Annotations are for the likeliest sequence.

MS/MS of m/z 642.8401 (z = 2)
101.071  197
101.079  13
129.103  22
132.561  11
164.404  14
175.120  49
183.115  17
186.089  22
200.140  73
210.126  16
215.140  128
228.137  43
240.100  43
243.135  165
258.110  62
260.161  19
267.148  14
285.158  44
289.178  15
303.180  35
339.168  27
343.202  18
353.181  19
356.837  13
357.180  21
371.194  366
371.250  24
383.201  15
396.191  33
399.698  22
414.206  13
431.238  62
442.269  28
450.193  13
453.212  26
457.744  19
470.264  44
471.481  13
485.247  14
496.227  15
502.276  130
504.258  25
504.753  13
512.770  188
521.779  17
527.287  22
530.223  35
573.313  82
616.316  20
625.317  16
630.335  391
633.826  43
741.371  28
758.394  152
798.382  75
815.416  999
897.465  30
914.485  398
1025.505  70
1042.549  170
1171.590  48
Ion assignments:
ion	m/z
y1 +R	175.12
y2 +Q	303.18
y3 +Q	431.24
y4 +A	502.28
y5 +A	573.31
y6 +G	630.34
y7 +Q	758.39
y8 +G	815.42
y9 +V	914.49
y9++	457.74
y10 +Q	1042.55
y10++	521.78
y11 +E	1171.59
b2 +IE	243.14
b3 +Q	371.19
b4 +V	470.26
b5 +G	527.29
y4-NH3	485.25
y7-NH3	741.37
y8-NH3	798.38
y8-NH3++	399.70
y9-NH3	897.47
b3-H2O	353.18
a2	215.14
a3	343.20
a4	442.27
int GQ	186.09
int QV-CO	200.14
int QV	228.14
int EQ-H2O	240.10
int EQ	258.11
int QVG	285.16
int EQV-H2O	339.17
int EQV	357.18
immonium Q	101.07
Sequence: IEQVGQGAAQQR
How sure: 99%
Elemental formula: C52H89N19O19
Matched intensity: 85%
Bond coverage: 11 of 11
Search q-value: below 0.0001
From protein: Chemotaxis protein (C3Y92_13255, A0A4P6HLV4)
Residues: 311-322
Neutral mass: 1283.666 Da

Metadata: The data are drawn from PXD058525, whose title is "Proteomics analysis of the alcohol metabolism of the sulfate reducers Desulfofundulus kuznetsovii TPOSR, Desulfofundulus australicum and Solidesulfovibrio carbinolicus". Sample details: material: cells; genotype: wild type; treatment: electron donor: methanol; dose: 20 mM; medium: sulfate basal medium with cobalt and vitamin B12; time: mid-exponential phase. Cleaved with trypsin. Mass spectrometer: Orbitrap Exploris 480. Fragmentation method: HCD.